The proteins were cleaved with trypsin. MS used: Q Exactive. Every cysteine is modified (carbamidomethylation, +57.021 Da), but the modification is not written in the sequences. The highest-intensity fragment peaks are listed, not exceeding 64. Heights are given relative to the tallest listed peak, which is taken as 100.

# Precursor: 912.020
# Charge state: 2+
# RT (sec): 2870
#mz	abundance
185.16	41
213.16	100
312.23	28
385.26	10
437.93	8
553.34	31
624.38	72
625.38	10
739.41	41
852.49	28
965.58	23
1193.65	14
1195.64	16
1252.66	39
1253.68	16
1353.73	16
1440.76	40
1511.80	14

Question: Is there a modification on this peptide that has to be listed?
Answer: Modifications to report: none.

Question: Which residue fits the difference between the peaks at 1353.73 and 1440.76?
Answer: A gap of 87.03 fits serine (S), residue mass 87.03.

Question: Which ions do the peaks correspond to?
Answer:
| m/z | ion |
|---|---|
| 185.16 | a2+ |
| 213.16 | b2+ |
| 312.23 | b3+ |
| 385.26 | y3+ |
| 553.34 | y5+ |
| 624.38 | y6+ |
| 739.41 | y7+ |
| 852.49 | y8+ |
| 965.58 | y9+ |
| 1252.66 | b13-H2O+ |
| 1353.73 | y13+ |
| 1440.76 | y14+ |
| 1511.80 | y15+ |

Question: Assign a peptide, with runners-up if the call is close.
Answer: VLVASTGTELIDAPAPLR [99%]

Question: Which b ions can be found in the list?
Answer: b2 and b3.

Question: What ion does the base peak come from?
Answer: m/z 213.16: b2+, the first 2 residues (VL), charge 1+.

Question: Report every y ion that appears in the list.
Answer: y3, y5, y6, y7, y8, y9, y13, y14 and y15.